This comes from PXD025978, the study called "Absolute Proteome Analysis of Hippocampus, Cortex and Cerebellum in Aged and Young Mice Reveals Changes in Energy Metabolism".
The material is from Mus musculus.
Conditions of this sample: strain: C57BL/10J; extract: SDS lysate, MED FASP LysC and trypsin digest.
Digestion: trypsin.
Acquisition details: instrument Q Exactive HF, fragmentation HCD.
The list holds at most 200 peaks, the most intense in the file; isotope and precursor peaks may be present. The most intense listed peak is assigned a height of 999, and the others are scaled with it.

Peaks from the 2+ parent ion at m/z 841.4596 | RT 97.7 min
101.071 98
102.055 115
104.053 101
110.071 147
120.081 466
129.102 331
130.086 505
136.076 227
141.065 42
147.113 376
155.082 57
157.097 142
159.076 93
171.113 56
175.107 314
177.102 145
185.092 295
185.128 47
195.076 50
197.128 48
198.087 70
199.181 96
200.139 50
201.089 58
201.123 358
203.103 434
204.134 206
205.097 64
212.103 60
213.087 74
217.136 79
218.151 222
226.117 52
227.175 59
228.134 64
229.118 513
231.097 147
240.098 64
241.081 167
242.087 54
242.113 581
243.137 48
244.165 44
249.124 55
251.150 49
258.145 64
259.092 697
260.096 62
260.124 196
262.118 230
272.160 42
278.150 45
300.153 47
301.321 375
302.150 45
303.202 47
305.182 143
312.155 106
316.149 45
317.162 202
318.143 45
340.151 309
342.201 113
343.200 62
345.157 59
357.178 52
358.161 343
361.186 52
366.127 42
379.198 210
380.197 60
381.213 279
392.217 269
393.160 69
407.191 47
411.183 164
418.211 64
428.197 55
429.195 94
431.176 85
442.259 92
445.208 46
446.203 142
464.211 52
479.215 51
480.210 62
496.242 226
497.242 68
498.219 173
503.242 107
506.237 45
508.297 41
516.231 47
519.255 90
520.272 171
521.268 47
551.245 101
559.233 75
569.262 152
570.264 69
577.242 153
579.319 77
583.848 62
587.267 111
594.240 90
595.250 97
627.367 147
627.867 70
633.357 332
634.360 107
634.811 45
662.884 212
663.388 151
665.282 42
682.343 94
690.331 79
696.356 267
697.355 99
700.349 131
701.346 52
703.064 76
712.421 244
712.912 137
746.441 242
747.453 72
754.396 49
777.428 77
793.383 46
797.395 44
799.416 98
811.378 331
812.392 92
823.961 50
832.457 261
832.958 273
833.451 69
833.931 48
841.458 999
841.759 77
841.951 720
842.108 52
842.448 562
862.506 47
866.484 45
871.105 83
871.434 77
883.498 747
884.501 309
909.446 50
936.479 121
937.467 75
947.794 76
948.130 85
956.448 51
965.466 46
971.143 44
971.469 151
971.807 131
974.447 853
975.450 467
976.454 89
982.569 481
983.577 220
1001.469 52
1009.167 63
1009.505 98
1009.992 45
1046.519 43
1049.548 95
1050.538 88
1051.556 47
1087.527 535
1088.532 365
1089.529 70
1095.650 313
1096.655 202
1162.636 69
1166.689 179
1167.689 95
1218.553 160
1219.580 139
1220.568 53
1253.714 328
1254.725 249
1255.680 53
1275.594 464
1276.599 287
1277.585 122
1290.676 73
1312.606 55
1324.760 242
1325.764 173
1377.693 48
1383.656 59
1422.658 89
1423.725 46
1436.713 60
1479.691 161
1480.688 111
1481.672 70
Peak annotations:
* 147.113 = y1
* 204.134 = y2
* 305.182 = y3
* 392.217 = y4
* 520.272 = y5
* 633.357 = y6
* 746.441 = y7
* 883.498 = y8
* 982.569 = y9
* 1095.650 = y10
* 1166.689 = y11
* 583.848 = y11++
* 1253.714 = y12
* 627.367 = y12++
* 1324.760 = y13
* 662.884 = y13++
* 712.421 = y14++
* 259.092 = b2
* 358.161 = b3
* 429.195 = b4
* 516.231 = b5
* 587.267 = b6
* 700.349 = b7
* 799.416 = b8
* 936.479 = b9
* 1162.636 = b11
* 129.102 = y1-H2O
* 130.086 = y1-NH3
* 503.242 = y5-NH3
* 241.081 = b2-H2O
* 340.151 = b3-H2O
* 411.183 = b4-H2O
* 498.219 = b5-H2O
* 569.262 = b6-H2O
* 682.343 = b7-H2O
* 102.055 = a1
* 231.097 = a2
* 832.457 = prec-H2O++
* 841.458 = prec++
* 141.065 = internal AS-H2O
* 159.076 = internal AS
* 171.113 = internal VA
* 185.128 = internal AL
* 199.181 = internal IL-CO
* 201.123 = internal EV-CO
* 227.175 = internal IL
* 229.118 = internal EV
* 251.150 = internal HI
* 258.145 = internal VAS
* 272.160 = internal SAL
* 300.153 = internal EVA
* 343.200 = internal ASAL
* 101.071 = imm. Q
* 110.071 = imm. H
* 242.087 = b2-H2O isotope
* 260.096 = b2 isotope
* 570.264 = b6-H2O isotope
* 627.867 = y12++ isotope
* 634.360 = y6 isotope
* 663.388 = y13++ isotope
* 701.346 = b7 isotope
* 832.958 = prec-H2O++ isotope
* 884.501 = y8 isotope
* 983.577 = y9 isotope
* 1096.655 = y10 isotope
* 1167.689 = y11 isotope
* 1254.725 = y12 isotope
* 1325.764 = y13 isotope
Assignment: EEVASALVHILQSTGK (almost certain)
Monoisotopic mass: 1680.9046 Da | Error: -0.0 ppm | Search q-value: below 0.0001 | From protein: Ras/Rap GTPase-activating protein SynGAP (Syngap1, F6SEU4) | Protein's organism: Mus musculus | Measured neutral mass: 1680.905 Da | Order not fixed by the main ion series: none
Likely also present: TTGFGMIYDSLDYAK/2 at m/z 841.39, with b2 203.103, y2 218.151, b3 260.124, y3 381.213, b4 407.191, b5 464.211, y4 496.242, b6 595.250, y6 696.356, y7 811.378, y8 974.447, y9 1087.527, y11 1275.594, y12 1422.658, y13 1479.691